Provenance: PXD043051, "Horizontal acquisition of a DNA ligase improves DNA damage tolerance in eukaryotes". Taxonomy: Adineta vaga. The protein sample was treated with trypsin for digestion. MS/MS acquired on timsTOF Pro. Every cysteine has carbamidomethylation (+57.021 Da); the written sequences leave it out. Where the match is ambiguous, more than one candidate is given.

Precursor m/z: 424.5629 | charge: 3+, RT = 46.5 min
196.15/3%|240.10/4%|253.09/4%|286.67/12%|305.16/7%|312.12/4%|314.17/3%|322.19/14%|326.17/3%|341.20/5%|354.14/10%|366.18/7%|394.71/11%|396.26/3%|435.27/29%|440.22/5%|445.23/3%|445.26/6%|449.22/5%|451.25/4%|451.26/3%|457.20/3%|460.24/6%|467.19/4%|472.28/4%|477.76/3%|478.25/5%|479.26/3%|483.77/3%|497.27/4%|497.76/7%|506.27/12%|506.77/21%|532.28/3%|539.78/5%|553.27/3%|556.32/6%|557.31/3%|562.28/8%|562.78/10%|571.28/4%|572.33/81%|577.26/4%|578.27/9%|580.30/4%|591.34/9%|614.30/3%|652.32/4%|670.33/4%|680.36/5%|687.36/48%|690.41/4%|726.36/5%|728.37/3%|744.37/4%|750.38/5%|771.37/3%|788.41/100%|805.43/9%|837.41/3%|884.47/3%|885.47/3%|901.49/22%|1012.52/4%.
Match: LEQITDHIFR
Estimated probability: 99%
Molecular formula: C57H90N16O17; Share of listed intensity explained: 66%
Interpreted peaks: y2 = 322.19; y3 = 435.27; y4 = 572.33; y4++ = 286.67; y5 = 687.36; y6 = 788.41; y6++ = 394.71; y7 = 901.49; y7++ = 451.25; b7 = 837.41; y2-NH3 = 305.16; y5-NH3 = 670.33; y6-NH3 = 771.37; y7-NH3 = 884.47; y8-NH3 = 1012.52; y8-H2O++ = 506.27; y8-NH3++ = 506.77; int(DH) = 253.09; int(TDH) = 354.14; int(DHI) = 366.18